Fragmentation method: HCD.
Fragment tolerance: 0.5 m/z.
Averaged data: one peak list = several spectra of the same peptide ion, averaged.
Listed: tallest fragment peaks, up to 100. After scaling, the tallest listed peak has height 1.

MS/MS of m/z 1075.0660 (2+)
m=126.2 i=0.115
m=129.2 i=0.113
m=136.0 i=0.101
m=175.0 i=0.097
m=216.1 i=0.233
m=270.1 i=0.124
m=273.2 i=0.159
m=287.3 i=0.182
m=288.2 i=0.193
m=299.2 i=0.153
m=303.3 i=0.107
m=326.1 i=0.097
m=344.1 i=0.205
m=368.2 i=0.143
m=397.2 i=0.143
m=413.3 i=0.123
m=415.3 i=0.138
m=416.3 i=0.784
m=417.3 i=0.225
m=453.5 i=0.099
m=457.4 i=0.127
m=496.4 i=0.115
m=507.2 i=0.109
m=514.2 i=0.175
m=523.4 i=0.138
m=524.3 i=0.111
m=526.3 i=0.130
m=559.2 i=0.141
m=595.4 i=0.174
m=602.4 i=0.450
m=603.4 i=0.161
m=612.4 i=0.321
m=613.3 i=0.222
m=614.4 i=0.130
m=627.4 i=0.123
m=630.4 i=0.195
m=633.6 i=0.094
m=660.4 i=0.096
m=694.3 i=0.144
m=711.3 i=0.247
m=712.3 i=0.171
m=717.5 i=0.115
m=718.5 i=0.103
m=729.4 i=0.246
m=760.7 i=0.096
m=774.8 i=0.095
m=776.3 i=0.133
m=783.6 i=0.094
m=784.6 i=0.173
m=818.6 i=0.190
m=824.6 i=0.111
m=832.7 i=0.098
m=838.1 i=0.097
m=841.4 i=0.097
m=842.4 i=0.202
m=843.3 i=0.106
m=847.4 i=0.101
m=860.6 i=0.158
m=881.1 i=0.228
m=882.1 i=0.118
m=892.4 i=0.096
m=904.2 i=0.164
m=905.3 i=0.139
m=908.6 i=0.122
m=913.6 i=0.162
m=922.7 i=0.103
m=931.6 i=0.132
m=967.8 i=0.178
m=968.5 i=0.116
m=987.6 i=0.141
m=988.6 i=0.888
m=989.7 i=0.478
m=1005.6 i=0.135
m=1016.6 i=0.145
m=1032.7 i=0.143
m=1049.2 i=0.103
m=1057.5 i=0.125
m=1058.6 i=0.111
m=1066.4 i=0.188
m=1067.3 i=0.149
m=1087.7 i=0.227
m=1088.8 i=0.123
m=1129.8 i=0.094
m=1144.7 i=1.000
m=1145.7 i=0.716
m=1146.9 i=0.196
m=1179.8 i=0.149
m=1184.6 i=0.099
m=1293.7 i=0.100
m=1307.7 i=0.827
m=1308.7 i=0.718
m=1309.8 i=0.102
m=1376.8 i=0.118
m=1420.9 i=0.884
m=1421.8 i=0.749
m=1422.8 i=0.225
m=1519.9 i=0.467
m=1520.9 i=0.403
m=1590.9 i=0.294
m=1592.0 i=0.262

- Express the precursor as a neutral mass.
  Evaluating 2 × (m/z − 1.00728) gives 2148.117 Da.

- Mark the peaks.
  1144.7 y11+ | 988.6 y9+ | 1420.9 y13+ | 1307.7 y12+ | 416.3 y3+ | 1421.8 y13+ 13C | 1308.7 y12+ 13C | 1145.7 y11+ 13C | 989.7 y9+ 13C | 1519.9 y14+ | 602.4 y5+ | 1520.9 y14+ 13C | 612.4 b7-H2O+ | 1590.9 y15+ | 1592.0 y15+ 13C | 729.4 b8+ | 216.1 b2+ | 1087.7 y10+ | 417.3 y3+ 13C | 344.1 b4+ | 842.4 b9+ | 630.4 b7+ | 818.6 y7+ | 1066.4 precursor-H2O++ | 603.4 y5+ 13C | 273.2 b3+ | 987.6 b10-H2O+ | 559.2 b6+ | 1005.6 b10+ | 931.6 y8+ | 1088.8 y10+ 13C | 717.5 y6+ | 129.2 y1-H2O+ | 824.6 b9-H2O+ | 303.3 y2+ | 843.3 b9+ 13C | 136.0 immonium Y | 326.1 b4-H2O+ | 760.7 y14++

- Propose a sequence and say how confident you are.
  SQGASQAVLYGVGLTDADLRK
Estimated confidence: 0.99

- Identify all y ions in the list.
  y2, y3, y5, y6, y7, y8, y9, y10, y11, y12, y13, y14 and y15.

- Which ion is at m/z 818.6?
  m/z 818.6 is identified as y7+, representing the last 7 residues (TDADLRK), charge 1+.

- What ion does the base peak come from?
  m/z 1144.7 is labelled y11+, which refers to the last 11 residues (GVGLTDADLRK), charge 1+.

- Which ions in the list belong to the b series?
  b2, b3, b4, b6, b7, b8, b9 and b10.